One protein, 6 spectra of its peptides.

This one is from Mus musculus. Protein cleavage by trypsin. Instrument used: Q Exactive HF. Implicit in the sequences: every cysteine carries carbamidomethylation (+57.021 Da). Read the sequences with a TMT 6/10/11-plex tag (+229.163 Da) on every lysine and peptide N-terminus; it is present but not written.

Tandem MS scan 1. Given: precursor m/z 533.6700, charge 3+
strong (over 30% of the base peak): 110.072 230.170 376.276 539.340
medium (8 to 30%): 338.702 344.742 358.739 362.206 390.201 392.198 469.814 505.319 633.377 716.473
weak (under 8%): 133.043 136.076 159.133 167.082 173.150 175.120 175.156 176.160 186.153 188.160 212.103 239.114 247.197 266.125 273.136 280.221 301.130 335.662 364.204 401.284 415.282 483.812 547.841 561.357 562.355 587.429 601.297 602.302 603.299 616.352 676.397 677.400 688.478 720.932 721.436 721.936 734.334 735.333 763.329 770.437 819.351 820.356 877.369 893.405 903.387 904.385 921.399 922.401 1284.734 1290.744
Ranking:
- KEIHQEK (0.99)
Peak labels:
imm H	110.072
intact tag	230.170
b2 2+	358.739
y1	376.276
b3 2+	415.282
b4 2+	483.812
y2	505.319
b5 2+	547.841
b1	587.429
y3-NH3	616.352
y3	633.377
a2	688.478
b2	716.473
y4	770.437

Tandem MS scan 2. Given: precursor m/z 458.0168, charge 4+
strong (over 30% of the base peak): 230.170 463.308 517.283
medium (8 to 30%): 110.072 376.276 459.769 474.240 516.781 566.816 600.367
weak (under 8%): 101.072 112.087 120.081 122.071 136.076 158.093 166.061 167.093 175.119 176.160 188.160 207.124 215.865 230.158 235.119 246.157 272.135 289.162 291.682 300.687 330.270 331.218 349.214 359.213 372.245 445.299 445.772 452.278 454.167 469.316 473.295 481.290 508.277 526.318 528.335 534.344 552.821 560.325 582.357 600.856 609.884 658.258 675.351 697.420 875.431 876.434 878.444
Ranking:
- EDSKDVPHSK (0.99)
Peak labels:
imm H	110.072
int. PH-CO	207.124
intact tag	230.170
int. PH	235.119
y3-H2O 2+	291.682
y3 2+	300.687
a1	331.218
y4 2+	349.214
b1	359.213
y1	376.276
y2-H2O	445.299
b4 2+	459.769
y2	463.308
int. KD	473.295
b2	474.240
b5-H2O 2+	508.277
b5 2+	517.283
int. DSK	560.325
b6 2+	566.816
y3-H2O	582.357
y3	600.367
int. DSKD	675.351
y4	697.420

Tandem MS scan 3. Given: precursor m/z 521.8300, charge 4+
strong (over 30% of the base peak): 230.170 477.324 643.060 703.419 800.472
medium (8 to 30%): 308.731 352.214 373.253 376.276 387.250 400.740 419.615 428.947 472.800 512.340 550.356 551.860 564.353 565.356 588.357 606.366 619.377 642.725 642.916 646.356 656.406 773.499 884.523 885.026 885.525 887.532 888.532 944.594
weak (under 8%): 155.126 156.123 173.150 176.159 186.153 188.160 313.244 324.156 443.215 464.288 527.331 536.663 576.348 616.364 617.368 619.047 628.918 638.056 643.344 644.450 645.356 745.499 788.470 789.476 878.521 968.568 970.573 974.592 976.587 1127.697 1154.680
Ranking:
- GKEPGKPPETK (0.99)
Peak labels:
intact tag	230.170
int. PPE	324.156
y4 2+	352.214
y1	376.276
b3 2+	387.250
y5 2+	400.740
b6 3+	428.947
b5 2+	464.288
y2	477.324
int. PGK	512.340
b9 3+	536.663
y3-H2O	588.357
y3	606.366
b6 2+	642.916
b2	644.450
y8 2+	656.406
y4	703.419
a3	745.499
b3	773.499
y5	800.472

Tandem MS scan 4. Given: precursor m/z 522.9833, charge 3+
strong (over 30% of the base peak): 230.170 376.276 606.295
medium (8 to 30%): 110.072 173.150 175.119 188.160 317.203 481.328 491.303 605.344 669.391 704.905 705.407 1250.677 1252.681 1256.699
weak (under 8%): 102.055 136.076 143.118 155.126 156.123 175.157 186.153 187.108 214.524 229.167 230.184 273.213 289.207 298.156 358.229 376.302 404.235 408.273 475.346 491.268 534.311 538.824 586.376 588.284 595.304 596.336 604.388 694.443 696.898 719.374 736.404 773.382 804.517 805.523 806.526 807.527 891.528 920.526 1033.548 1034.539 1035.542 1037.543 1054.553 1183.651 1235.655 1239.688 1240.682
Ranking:
- SSSDLKDK (0.99)
Peak labels:
intact tag	230.170
a1	289.207
b1	317.203
y1	376.276
b2	404.235
y4 2+	481.328
b3	491.268
y2	491.303
b6 2+	538.824
int. DLK	586.376
b4-H2O	588.284
b7 2+	596.336
b4	606.295
b5	719.374

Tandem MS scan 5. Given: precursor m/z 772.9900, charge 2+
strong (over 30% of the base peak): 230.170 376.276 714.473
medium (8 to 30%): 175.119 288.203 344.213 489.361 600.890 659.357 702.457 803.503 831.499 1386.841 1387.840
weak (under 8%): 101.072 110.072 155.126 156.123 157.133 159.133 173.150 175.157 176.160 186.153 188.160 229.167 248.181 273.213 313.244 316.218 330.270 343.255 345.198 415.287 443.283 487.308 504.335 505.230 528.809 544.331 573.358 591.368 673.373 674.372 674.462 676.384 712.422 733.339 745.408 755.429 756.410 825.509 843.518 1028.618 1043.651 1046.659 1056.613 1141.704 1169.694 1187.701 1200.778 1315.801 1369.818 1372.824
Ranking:
- DKEPQLK (0.95)
Peak labels:
imm Q	101.072
intact tag	230.170
b1	345.198
y1	376.276
y2	489.361
b5 2+	528.809
y6 2+	600.890
a2	674.462
b2	702.457
int. KEPQ	712.422
y4	714.473
a3	803.503
y5-H2O	825.509
b3	831.499
y5	843.518
a5	1028.618
b5	1056.613
a6	1141.704
b6	1169.694
y6	1200.778

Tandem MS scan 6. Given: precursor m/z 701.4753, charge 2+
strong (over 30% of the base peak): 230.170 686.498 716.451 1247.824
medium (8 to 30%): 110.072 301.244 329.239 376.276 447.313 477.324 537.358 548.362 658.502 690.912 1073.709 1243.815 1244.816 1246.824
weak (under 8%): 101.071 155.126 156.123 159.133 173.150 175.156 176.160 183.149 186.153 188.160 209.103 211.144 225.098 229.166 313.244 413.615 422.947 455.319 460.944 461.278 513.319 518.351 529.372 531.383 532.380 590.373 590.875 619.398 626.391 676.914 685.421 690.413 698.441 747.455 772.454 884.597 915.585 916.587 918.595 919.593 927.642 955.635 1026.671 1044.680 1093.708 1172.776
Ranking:
- VKPTAAK (0.99)
Peak labels:
intact tag	230.170
a1	301.244
b1	329.239
y1	376.276
y2	447.313
y3	518.351
y6 2+	537.358
y4	619.398
a2	658.502
b2	686.498
y5-H2O	698.441
y5	716.451
b4	884.597
a5	927.642
b5	955.635
b6	1026.671
y6	1073.709

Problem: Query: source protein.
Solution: Triadin (Trdn, E9Q9K5).

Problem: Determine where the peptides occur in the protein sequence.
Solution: KEIHQEK (142-148), VKPTAAK (230-236), GKEPGKPPETK (344-354), SSSDLKDK (459-466), DKEPQLK (482-488), EDSKDVPHSK (622-631).

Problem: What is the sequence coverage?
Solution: Coverage 7% (50/693 residues).